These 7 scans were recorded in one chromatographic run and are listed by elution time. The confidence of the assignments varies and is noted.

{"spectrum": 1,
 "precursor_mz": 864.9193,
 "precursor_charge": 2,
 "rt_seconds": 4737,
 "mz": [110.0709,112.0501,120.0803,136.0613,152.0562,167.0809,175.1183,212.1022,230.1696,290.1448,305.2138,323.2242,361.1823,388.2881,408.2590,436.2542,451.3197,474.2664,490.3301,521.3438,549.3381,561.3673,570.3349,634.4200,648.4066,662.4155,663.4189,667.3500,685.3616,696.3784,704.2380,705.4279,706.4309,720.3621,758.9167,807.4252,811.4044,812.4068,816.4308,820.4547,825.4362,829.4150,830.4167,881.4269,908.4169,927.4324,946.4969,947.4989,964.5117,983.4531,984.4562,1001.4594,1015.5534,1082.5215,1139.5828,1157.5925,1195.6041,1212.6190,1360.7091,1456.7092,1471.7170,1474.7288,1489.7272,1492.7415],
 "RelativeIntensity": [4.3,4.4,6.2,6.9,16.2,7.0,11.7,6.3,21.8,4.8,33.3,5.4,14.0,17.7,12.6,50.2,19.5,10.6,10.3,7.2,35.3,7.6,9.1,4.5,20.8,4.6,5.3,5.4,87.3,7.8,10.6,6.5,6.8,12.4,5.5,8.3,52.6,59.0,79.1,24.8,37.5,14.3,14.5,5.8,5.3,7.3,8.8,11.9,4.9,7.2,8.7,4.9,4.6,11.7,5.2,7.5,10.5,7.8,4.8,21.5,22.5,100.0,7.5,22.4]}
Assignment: (tmtpro)-MIVGN(deam)GS(ph)PNLARD (prob. 0.90)
Precursor mass error: +0.1 ppm | Backbone bonds with an ion: 9 of 12 | Order taken from the database: G6-S7, P8-N9, R12-D13
Peak labels:
mz,ion
290.1448,y(2)+
305.2138,intact tag
361.1823,y(3)+
408.2590,a(1)+
436.2542,b(1)+
474.2664,y(4)+
521.3438,a(2)+
549.3381,b(2)+
648.4066,b(3)+
667.3500,y(6)-H2O+
685.3616,y(6)+
705.4279,b(4)+
811.4044,y(8)-H3PO4+
820.4547,b(5)+
946.4969,b(7)-H3PO4+
983.4531,y(10)-H3PO4+
984.4562,y(10)-H3PO4+ 13C
1082.5215,y(11)-H3PO4+
1157.5925,b(9)-H3PO4+
1195.6041,y(12)-H3PO4+

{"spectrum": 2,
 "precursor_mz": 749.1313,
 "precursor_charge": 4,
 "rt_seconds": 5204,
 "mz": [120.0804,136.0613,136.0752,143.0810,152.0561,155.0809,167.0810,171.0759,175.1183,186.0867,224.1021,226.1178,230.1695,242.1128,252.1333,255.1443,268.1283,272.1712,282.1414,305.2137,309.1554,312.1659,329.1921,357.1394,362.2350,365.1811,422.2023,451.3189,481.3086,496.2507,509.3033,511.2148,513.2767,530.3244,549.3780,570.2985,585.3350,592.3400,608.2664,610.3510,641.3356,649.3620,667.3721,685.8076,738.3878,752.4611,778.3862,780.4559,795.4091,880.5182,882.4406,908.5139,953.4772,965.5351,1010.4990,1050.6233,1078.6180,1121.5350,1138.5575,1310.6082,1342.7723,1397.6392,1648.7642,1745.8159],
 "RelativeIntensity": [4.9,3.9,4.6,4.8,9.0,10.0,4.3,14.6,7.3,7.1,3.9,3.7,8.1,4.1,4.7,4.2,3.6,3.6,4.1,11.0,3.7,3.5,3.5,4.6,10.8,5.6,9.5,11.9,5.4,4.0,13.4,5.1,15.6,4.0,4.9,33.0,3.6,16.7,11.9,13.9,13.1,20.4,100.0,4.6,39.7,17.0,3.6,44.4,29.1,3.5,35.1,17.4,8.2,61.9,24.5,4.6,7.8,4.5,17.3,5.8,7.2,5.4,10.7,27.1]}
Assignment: (tmtpro)-GFTGLQGLP(ox)GPPGPSGDQGASGPAGPSGPR (prob. 0.65); alternatively (tmtpro)-GFTGLQGLPGPP(ox)GPSGDQGASGPAGPSGPR (prob. 0.05); alternatively something unlisted (prob. 0.30)
Same sequence; the site is what is uncertain.
Peak labels under the best match:
mz,ion
120.0804,imm F
143.0810,internal P(ox)G-CO
155.0809,internal GP
171.0759,internal P(ox)G
175.1183,y(1)+
186.0867,internal QG
224.1021,internal GPS-H2O
226.1178,internal GPA
242.1128,internal GPS
252.1333,internal GPP
255.1443,y(2)-NH3+
268.1283,internal P(ox)GP
272.1712,y(2)+
305.2137,intact tag
309.1554,internal GPPG
312.1659,y(3)-NH3+
329.1921,y(3)+
357.1394,internal PSGD
362.2350,b(1)+
365.1811,internal P(ox)GPP
422.2023,internal P(ox)GPPG
481.3086,a(2)+
496.2507,y(5)-NH3+
509.3033,b(2)+
511.2148,internal PGPSGD
513.2767,y(5)+
570.2985,y(6)+
592.3400,b(3)-H2O+
610.3510,b(3)+
641.3356,y(7)+
649.3620,b(4)-H2O+
667.3721,b(4)+
738.3878,y(8)+
752.4611,a(5)+
778.3862,y(9)-NH3+
780.4559,b(5)+
795.4091,y(9)+
880.5182,a(6)+
882.4406,y(10)+
908.5139,b(6)+
953.4772,y(11)+
965.5351,b(7)+
1010.4990,y(12)+
1050.6233,a(8)+
1078.6180,b(8)+
1121.5350,y(13)-NH3+
1138.5575,y(13)+
1310.6082,y(15)+
1397.6392,y(16)+
1648.7642,y(19)+
1745.8159,y(20)+

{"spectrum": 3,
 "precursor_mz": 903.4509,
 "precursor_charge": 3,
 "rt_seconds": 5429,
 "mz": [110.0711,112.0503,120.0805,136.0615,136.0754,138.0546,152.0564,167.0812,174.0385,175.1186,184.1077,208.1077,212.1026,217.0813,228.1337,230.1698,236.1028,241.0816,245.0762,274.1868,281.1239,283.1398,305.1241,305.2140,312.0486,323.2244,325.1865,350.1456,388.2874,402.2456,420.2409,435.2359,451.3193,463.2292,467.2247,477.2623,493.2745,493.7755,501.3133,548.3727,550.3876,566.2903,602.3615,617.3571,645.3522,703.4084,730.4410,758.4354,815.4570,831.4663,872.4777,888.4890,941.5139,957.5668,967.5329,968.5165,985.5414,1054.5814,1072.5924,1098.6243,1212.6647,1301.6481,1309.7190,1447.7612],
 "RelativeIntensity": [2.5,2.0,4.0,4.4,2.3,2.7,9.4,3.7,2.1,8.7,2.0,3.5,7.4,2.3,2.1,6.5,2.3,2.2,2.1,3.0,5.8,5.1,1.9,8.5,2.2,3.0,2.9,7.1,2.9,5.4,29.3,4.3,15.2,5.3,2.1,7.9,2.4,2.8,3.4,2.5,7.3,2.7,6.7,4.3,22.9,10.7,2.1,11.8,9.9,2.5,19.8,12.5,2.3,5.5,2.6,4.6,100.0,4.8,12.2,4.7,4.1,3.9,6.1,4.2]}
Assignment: (tmtpro)-N(deam)GPALGGLS(ph)C(cam)SPNLPGQTTVQVR (prob. 0.90)
Precursor mass error: -0.6 ppm | Backbone bonds with an ion: 18 of 22 | Order taken from the database: P3-A4, L8-S11
Peak labels:
mz,ion
175.1186,y(1)+
184.1077,internal PN-CO
212.1026,internal PN
228.1337,internal NL
274.1868,y(2)+
283.1398,internal PGQ
305.2140,intact tag
325.1865,internal PNL
402.2456,y(3)+
420.2409,b(1)+
477.2623,b(2)+
493.2745,y(9)++
493.7755,y(9)++ 13C
501.3133,y(4)+
602.3615,y(5)+
617.3571,a(4)+
645.3522,b(4)+
703.4084,y(6)+
730.4410,a(5)+
758.4354,b(5)+
815.4570,b(6)+
831.4663,y(7)+
872.4777,b(7)+
888.4890,y(8)+
967.5329,y(9)-H2O+
968.5165,y(9)-NH3+
985.5414,y(9)+
1054.5814,b(9)-H3PO4+
1098.6243,y(10)+
1212.6647,y(11)+
1301.6481,b(11)-H3PO4+
1309.7190,y(12)+

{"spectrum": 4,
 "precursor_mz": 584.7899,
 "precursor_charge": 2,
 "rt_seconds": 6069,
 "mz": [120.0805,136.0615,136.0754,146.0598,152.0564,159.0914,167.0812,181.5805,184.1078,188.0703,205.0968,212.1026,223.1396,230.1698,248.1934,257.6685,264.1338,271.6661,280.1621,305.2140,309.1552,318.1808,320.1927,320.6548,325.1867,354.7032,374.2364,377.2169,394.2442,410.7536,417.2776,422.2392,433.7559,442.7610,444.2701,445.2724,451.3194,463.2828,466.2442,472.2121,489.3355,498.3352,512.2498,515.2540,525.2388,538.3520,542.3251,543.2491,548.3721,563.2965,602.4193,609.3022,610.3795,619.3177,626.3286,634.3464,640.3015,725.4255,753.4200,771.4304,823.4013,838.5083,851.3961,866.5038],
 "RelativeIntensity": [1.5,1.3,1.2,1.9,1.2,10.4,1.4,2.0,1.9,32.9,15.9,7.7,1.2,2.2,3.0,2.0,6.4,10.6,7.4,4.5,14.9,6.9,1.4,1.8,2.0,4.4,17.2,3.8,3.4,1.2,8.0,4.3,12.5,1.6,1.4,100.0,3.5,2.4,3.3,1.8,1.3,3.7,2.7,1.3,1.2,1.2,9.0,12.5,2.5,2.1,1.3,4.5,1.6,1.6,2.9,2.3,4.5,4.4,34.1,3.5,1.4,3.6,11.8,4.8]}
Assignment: (tmtpro)-S(ph)APPNLW (prob. 0.99)
Precursor mass error: +0.2 ppm | Backbone bonds with an ion: 5 of 6 | Cleavage: one end was not made by the enzyme | Order taken from the database: P4-N5
Peak labels:
mz,ion
159.0914,imm W
184.1078,internal PN-CO
205.0968,y(1)+
212.1026,internal PN
305.2140,intact tag
309.1552,internal PPN
318.1808,y(2)+
325.1867,internal PNL
422.2392,internal PPNL
445.2724,b(2)-H3PO4+
472.2121,b(1)+
512.2498,y(4)-NH3+
515.2540,a(2)+
525.2388,b(2)-H2O+
542.3251,b(3)-H3PO4+
543.2491,b(2)+
609.3022,y(5)-NH3+
626.3286,y(5)+
640.3015,b(3)+
753.4200,b(5)-H3PO4+
823.4013,a(5)+
851.3961,b(5)+
866.5038,b(6)-H3PO4+

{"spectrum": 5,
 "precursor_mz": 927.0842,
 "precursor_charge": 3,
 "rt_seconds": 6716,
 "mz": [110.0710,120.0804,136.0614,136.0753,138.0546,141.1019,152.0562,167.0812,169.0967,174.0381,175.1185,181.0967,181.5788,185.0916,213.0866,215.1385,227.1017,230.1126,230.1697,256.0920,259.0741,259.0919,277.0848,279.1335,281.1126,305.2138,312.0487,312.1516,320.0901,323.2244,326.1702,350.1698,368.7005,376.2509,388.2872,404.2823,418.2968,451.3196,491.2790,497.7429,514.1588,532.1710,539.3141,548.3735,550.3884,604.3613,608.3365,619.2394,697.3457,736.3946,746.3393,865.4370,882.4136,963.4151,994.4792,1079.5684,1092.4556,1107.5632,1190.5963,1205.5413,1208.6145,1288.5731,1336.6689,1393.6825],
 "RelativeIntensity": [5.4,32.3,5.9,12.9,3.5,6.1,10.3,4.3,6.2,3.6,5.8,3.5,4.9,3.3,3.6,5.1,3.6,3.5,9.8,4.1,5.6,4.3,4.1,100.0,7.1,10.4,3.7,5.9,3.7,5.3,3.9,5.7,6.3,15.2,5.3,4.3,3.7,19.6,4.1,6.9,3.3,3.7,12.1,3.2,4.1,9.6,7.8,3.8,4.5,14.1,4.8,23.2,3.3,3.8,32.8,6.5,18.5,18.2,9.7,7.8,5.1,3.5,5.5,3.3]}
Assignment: (tmtpro)-AYS(ph)QEEITQGLEM(ox)GDTLYAPY (prob. 0.99)
Precursor mass error: -0.0 ppm | Backbone bonds with an ion: 8 of 20 | Cleavage: one end was not made by the enzyme | Order taken from the database: S3-E5, T8-G10, L11-Y18, P20-Y21
Peak labels:
mz,ion
136.0753,imm Y
141.1019,internal AP-CO
169.0967,internal AP
215.1385,internal IT
230.1126,internal TQ
259.0741,internal EM(ox)-H2O
259.0919,internal EE
277.0848,internal EM(ox)
279.1335,y(2)+
305.2138,intact tag
320.0901,internal M(ox)GD
350.1698,y(3)+
376.2509,b(1)+
539.3141,b(2)+
608.3365,b(3)-H3PO4+
736.3946,b(4)-H3PO4+
865.4370,b(5)-H3PO4+
963.4151,b(5)+
994.4792,b(6)-H3PO4+
1092.4556,b(6)+
1107.5632,b(7)-H3PO4+
1205.5413,b(7)+
1208.6145,b(8)-H3PO4+
1288.5731,y(11)+
1336.6689,b(9)-H3PO4+
1393.6825,b(10)-H3PO4+

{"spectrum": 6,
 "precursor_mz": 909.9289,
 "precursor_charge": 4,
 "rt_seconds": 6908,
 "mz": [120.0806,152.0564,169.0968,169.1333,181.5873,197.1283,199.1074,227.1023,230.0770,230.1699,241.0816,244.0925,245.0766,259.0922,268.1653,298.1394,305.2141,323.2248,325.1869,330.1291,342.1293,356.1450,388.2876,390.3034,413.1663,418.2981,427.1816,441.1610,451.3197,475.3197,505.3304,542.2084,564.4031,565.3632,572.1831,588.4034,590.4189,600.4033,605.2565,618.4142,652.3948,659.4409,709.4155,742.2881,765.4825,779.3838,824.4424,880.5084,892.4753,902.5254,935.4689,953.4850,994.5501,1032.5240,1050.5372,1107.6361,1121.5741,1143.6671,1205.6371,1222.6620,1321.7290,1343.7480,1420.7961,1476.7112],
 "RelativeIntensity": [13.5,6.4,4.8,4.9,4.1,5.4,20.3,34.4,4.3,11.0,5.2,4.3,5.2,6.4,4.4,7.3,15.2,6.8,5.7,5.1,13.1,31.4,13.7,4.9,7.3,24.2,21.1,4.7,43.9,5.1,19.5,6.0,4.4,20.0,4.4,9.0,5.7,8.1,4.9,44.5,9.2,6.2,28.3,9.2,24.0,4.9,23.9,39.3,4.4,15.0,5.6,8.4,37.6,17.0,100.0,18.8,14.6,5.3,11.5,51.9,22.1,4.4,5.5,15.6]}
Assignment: (tmtpro)-ISIFDNLDVVS(ph)EDEEAPEEAPEN(deam)GSNK(tmtpro) (prob. 0.90)
Precursor mass error: -1.0 ppm | Backbone bonds with an ion: 19 of 26 | Order taken from the database: S11-A16, P17-E19
Peak labels:
mz,ion
120.0806,imm F
169.0968,internal AP
199.1074,internal PE-CO
227.1023,internal PE
230.0770,internal DN
241.0816,internal EE-H2O
245.0766,internal ED
259.0922,internal EE
298.1394,internal EAP
305.2141,intact tag
330.1291,internal EEA
342.1293,internal PEN(deam)
356.1450,internal PEE
390.3034,a(1)+
413.1663,internal APEN(deam)
418.2981,b(1)+
427.1816,internal EEAP
451.3197,y(1)+
505.3304,b(2)+
565.3632,y(2)+
590.4189,a(3)+
600.4033,b(3)-H2O+
618.4142,b(3)+
652.3948,y(3)+
709.4155,y(4)+
765.4825,b(4)+
824.4424,y(5)+
880.5084,b(5)+
935.4689,y(6)-H2O+
953.4850,y(6)+
994.5501,b(6)+
1032.5240,y(7)-H2O+
1050.5372,y(7)+
1107.6361,b(7)+
1121.5741,y(8)+
1205.6371,b(8)-NH3+
1222.6620,b(8)+
1321.7290,b(9)+
1420.7961,b(10)+
1476.7112,y(11)+

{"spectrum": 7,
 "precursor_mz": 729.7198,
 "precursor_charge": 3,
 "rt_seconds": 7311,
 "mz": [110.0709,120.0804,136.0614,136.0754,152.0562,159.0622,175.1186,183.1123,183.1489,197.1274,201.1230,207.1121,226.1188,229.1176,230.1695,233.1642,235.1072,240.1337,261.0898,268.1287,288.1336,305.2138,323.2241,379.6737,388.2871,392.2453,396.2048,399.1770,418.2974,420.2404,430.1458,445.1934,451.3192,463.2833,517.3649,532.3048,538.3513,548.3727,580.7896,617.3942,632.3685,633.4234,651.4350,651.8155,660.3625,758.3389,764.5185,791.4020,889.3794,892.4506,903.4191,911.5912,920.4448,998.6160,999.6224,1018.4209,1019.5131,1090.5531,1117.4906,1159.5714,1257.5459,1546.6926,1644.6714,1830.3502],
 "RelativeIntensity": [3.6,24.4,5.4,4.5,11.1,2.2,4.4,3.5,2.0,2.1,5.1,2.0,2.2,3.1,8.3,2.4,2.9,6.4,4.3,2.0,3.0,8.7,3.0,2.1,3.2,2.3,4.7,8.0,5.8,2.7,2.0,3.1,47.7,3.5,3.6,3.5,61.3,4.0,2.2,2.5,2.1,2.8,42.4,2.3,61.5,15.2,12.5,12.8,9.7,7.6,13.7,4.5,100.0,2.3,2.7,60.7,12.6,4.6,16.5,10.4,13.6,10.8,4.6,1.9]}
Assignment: (tmtpro)-SAS(ph)QMEVASFLLSK(tmtpro) isolated at M+1 (prob. 0.99)
Backbone bonds with an ion: 12 of 13 | Order taken from the database: S3-Q4
Peak labels:
mz,ion
120.0804,imm F
183.1123,internal LS-H2O
201.1230,internal LS
207.1121,internal SF-CO
229.1176,internal EV
235.1072,internal SF
261.0898,internal ME
305.2138,intact tag
392.2453,b(1)+
451.3192,y(1)+
463.2833,b(2)+
532.3048,b(3)-H3PO4+
538.3513,y(2)+
633.4234,y(3)-H2O+
651.4350,y(3)+
660.3625,b(4)-H3PO4+
758.3389,b(4)+
764.5185,y(4)+
791.4020,b(5)-H3PO4+
889.3794,b(5)+
911.5912,y(5)+
920.4448,b(6)-H3PO4+
998.6160,y(6)+
999.6224,y(6)+ 13C
1018.4209,b(6)+
1019.5131,b(7)-H3PO4+
1090.5531,b(8)-H3PO4+
1117.4906,b(7)+
1257.5459,b(9)-H2O+

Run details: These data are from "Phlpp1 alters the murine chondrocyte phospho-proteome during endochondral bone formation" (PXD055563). The sample was prepared from Mus musculus. Conditions of this sample: material: chondrocytes; extract: phosphopeptide enriched (Fe-NTA); fraction: 07. The protease used was trypsin. Tandem mass spectra were obtained on Orbitrap Fusion Lumos.